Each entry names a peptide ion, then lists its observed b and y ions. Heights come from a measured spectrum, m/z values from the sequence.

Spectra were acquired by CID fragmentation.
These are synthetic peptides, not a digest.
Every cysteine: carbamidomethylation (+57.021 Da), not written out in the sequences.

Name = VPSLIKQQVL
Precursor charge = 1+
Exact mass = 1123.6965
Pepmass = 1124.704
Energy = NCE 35
MZ RelativeIntensity Ion
397.245 1.00 b4
510.329 7.00 b5
615.382 10.00 y5
638.424 12.00 b6
728.466 3.00 y6
766.482 10.00 b7
841.551 4.00 y7
894.541 30.00 b8
928.583 5.00 y8
993.609 100.00 b9
1025.635 3.00 y9

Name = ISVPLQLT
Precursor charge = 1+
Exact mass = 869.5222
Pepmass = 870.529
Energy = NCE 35
MZ RelativeIntensity Ion
361.208 2.00 y3
510.329 1.00 b5
571.345 100.00 y5
638.387 13.00 b6
670.413 13.00 y6
751.471 42.99 b7
757.445 5.00 y7

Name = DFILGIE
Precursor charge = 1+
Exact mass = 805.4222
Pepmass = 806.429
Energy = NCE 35
MZ RelativeIntensity Ion
261.145 17.00 y2
263.103 18.99 b2
318.166 5.00 y3
376.187 27.00 b3
431.250 27.00 y4
489.271 41.99 b4
544.334 16.00 y5
546.292 66.02 b5
659.376 100.00 b6
691.403 37.01 y6

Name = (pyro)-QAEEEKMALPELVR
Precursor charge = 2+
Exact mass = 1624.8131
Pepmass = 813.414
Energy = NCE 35
MZ RelativeIntensity Ion
312.119 4.00 b3
387.271 8.00 y3
441.162 5.00 b4
516.314 2.00 y4
528.815 8.00 y9²⁺
555.760 5.00 b10²⁺
570.204 6.00 b5
593.337 11.00 y10²⁺
613.367 100.00 y5
657.858 7.00 y11²⁺
698.299 4.00 b6
722.379 2.00 y12²⁺
726.451 45.00 y6
797.488 60.99 y7
829.340 14.00 b7
900.377 13.00 b8
928.528 72.02 y8
1013.461 13.00 b9
1056.623 18.01 y9
1110.514 2.00 b10
1185.666 4.00 y10
1239.556 2.00 b11
1352.640 1.00 b12
1451.709 3.00 b13

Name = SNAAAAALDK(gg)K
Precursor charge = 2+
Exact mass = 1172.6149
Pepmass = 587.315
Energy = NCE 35
MZ RelativeIntensity Ion
202.082 15.00 b2
273.119 28.00 b3
344.156 17.00 b4
380.222 13.00 y6²⁺
389.251 74.02 y2
415.194 25.00 b5
451.259 17.00 y8²⁺
486.231 18.99 b6
486.777 22.00 y9²⁺
504.278 56.01 y3
514.262 1.00 b10²⁺
543.799 3.00 y10²⁺
557.268 16.00 b7
617.362 60.01 y4
670.352 18.01 b8
688.399 89.99 y5
759.436 100.00 y6
785.379 28.00 b9
830.473 81.01 y7
901.510 36.01 y8
972.547 16.00 y9
1027.517 9.00 b10

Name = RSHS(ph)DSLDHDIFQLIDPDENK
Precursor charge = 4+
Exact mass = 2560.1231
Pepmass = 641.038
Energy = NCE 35
MZ RelativeIntensity Ion
244.140 4.00 b2
250.757 1.00 b6³⁺
261.156 2.00 y2
274.602 1.00 b4²⁺
288.452 2.00 b7³⁺
301.643 7.00 y5²⁺
332.116 3.00 b5²⁺
359.156 7.00 y6²⁺
372.480 3.00 b9³⁺
375.632 2.00 b6²⁺
381.199 2.00 b3
415.698 6.00 y7²⁺
448.517 1.00 b11³⁺
472.240 6.00 y8²⁺
489.687 3.00 b8²⁺
497.540 2.00 b12³⁺
505.225 6.00 y4
528.595 13.00 y13³⁺
536.269 5.00 y9²⁺
540.226 74.02 b13³⁺
548.198 5.00 b4
558.217 7.00 b9²⁺
577.921 75.00 b14³⁺
602.278 58.01 y5
604.632 10.00 y15³⁺
609.804 18.99 y10²⁺
615.730 43.99 b10²⁺
653.958 11.00 b16³⁺
663.225 3.00 b5
666.346 2.00 y11²⁺
672.272 16.00 b11²⁺
686.309 5.00 b17³⁺
717.305 98.00 y6
724.651 4.00 b18³⁺
727.651 5.00 y18³⁺
745.807 16.00 b12²⁺
750.257 2.00 b6
767.666 3.00 b19³⁺
773.337 7.00 y19³⁺
792.389 2.00 y13²⁺
802.348 3.00 y20³⁺
805.680 5.00 b20³⁺
809.836 100.00 b13²⁺
830.389 26.00 y7
866.378 58.01 b14²⁺
906.444 2.00 y15²⁺
922.920 17.00 b15²⁺
943.473 8.00 y8
978.368 2.00 b8
980.433 6.00 b16²⁺
1071.532 2.00 y9

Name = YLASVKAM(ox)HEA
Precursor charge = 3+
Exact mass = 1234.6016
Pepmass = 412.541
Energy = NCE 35
MZ RelativeIntensity Ion
277.155 12.00 b2
401.200 1.00 y7²⁺
435.224 3.00 b4
444.716 4.00 y8²⁺
480.234 100.00 y9²⁺
536.776 6.00 y10²⁺

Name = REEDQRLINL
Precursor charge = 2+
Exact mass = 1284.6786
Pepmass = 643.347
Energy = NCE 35
MZ RelativeIntensity Ion
246.145 1.00 y2
286.151 2.00 b2
407.694 5.00 b6²⁺
415.194 7.00 b3
464.236 3.00 b7²⁺
520.778 7.00 b8²⁺
530.221 100.00 b4
628.414 1.00 y5
658.279 2.00 b5
756.473 83.98 y6
871.500 4.00 y7
1000.542 2.00 y8
1129.585 2.00 y9

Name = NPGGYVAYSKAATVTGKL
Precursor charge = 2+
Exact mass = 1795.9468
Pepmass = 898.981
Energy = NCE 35
MZ RelativeIntensity Ion
269.124 1.00 b3
317.218 5.00 y3
326.146 3.00 b4
418.266 18.01 y4
489.209 11.00 b5
517.334 10.00 y5
554.775 2.00 b11²⁺
569.827 2.00 y11²⁺
588.278 15.00 b6
590.293 1.00 b12²⁺
605.346 1.00 y12²⁺
618.382 16.00 y6
640.817 3.00 b13²⁺
654.880 3.00 y13²⁺
659.315 20.00 b7
689.419 12.00 y7
690.351 5.00 b14²⁺
736.411 6.00 y14²⁺
740.875 6.00 b15²⁺
760.456 23.00 y8
764.922 22.00 y15²⁺
769.386 6.00 b16²⁺
793.433 40.99 y16²⁺
822.378 17.00 b8
833.433 38.99 b17²⁺
841.959 100.00 y17²⁺
888.551 9.00 y9
909.410 6.00 b9
975.583 36.01 y10
1037.505 7.00 b10
1108.542 9.00 b11
1138.647 37.99 y11
1179.579 22.00 b12
1209.684 58.98 y12
1280.627 12.00 b13
1308.752 29.00 y13
1379.695 25.00 b14
1471.816 5.00 y14
1480.743 11.00 b15
1528.837 8.00 y15
1537.765 5.00 b16
1585.858 4.00 y16

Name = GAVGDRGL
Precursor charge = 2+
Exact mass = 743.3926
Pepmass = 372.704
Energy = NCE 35
MZ RelativeIntensity Ion
129.066 3.00 b2
228.134 18.01 b3
285.156 4.00 b4
308.674 100.00 y6²⁺
344.193 2.00 y7²⁺
345.224 2.00 y3
460.251 9.00 y4
517.273 72.02 y5
556.284 1.00 b6
613.305 1.00 b7
616.341 15.00 y6

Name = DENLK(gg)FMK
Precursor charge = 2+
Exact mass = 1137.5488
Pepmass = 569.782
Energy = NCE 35
MZ RelativeIntensity Ion
245.077 32.01 b2
278.153 20.00 y2
334.183 2.00 y4²⁺
357.674 6.00 b5²⁺
359.120 46.00 b3
390.725 10.00 y5²⁺
425.222 100.00 y3
431.209 2.00 b6²⁺
447.747 48.00 y6²⁺
472.204 31.01 b4
512.268 85.99 y7²⁺
667.360 100.00 y4
714.342 36.01 b5
780.444 40.99 y5
861.410 13.00 b6
894.487 64.01 y6
992.451 45.00 b7